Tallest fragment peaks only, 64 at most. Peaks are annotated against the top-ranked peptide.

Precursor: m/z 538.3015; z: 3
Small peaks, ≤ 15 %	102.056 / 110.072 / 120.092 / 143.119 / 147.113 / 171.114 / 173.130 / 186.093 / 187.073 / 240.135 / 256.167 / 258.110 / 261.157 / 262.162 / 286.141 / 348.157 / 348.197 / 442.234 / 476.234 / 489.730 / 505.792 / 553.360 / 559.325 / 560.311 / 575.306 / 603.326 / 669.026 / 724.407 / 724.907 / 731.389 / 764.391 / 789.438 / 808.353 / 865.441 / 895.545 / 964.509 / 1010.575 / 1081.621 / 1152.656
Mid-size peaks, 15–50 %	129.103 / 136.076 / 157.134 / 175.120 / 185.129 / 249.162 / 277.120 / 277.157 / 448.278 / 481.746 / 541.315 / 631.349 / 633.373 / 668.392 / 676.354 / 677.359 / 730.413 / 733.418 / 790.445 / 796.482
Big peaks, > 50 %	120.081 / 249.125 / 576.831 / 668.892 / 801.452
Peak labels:
ion	m/z
y1 +R	175.120
y4 +LHK	553.360
y5 +D	668.392
y6 +K	796.482
y7 +V	895.545
y7^2	448.278
y8 +D	1010.575
y8^2	505.792
y9 +A	1081.621
y9^2	541.315
y10 +A	1152.656
y10^2	576.831
y11^2 +I	633.373
y12^2 +A	668.892
y13^2 +E	733.418
b2 +FE	277.120
b3 +A	348.157
b6 +IAA	603.326
y13-18^2	724.407
y13-17^2	724.907
a2	249.125
AI-28 internal	157.134
AI internal	185.129
AIA internal	256.167
AAD internal	258.110
immonium E	102.056
immonium H	110.072
immonium F	120.081
Candidates, best first:
1) FEAIAADVKDLHKR, 99%
Theoretical neutral mass: 1611.8733 Da; Precursor error: +5.8 ppm; Share of listed intensity explained: 56%; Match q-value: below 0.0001; Stretches of unproven order: L11-K13
Likely co-fragmented peptide: EGVITVEEAK/2 at m/z 537.79, with y1 147.113, b2 187.073, b3 286.141, y5 575.306, y6 676.354, y7 789.438

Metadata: Sample details: material: cells; genotype: wild type; treatment: electron donor: methanol; dose: 20 mM; medium: sulfate basal medium with cobalt and vitamin B12; time: mid-exponential phase. Proteins were subjected to digestion with trypsin. Fragmentation was carried out by HCD, with Orbitrap Exploris 480 as the instrument.